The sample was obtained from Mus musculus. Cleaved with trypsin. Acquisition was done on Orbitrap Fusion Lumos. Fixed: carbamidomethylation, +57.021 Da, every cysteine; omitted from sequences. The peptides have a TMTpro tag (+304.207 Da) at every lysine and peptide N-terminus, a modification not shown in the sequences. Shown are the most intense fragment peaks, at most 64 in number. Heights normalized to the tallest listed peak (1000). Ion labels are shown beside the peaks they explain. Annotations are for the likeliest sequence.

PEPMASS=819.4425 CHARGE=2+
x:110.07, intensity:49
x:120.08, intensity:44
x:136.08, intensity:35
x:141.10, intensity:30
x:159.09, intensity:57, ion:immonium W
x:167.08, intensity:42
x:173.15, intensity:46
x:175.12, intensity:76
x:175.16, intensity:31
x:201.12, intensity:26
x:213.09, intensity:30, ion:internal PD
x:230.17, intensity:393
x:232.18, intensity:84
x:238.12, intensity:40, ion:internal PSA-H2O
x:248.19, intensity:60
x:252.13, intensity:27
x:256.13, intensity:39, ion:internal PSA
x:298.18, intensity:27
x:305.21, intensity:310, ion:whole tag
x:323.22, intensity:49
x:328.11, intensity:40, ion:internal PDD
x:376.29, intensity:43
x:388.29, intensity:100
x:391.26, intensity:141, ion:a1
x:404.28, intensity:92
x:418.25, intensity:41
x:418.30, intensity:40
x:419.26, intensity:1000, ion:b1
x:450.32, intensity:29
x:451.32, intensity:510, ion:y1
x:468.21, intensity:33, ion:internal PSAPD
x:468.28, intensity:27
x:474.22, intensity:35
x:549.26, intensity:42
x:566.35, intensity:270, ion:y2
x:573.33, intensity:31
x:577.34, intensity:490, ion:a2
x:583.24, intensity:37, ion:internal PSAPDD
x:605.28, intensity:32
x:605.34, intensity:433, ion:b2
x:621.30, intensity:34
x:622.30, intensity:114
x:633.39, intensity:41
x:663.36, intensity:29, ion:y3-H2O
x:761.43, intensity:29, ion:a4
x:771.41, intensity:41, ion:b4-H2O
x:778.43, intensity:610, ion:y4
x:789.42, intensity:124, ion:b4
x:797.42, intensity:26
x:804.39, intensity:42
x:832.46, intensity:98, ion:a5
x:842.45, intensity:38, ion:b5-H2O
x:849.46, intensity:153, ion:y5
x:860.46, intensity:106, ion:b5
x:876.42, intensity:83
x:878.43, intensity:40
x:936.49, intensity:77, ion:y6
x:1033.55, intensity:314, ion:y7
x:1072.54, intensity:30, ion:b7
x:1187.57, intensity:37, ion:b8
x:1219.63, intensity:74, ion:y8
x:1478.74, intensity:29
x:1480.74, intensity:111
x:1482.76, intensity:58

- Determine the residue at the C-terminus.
  K (lysine).

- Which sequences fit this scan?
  {"NWPSAPDDK": 0.99}

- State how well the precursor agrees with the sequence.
  The theoretical value, m/z 819.4426, yields a relative error of -0.1 ppm.

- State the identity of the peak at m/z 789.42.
  mz=789.42; ion=b4; description=the first 4 residues (NWPS), charge 1+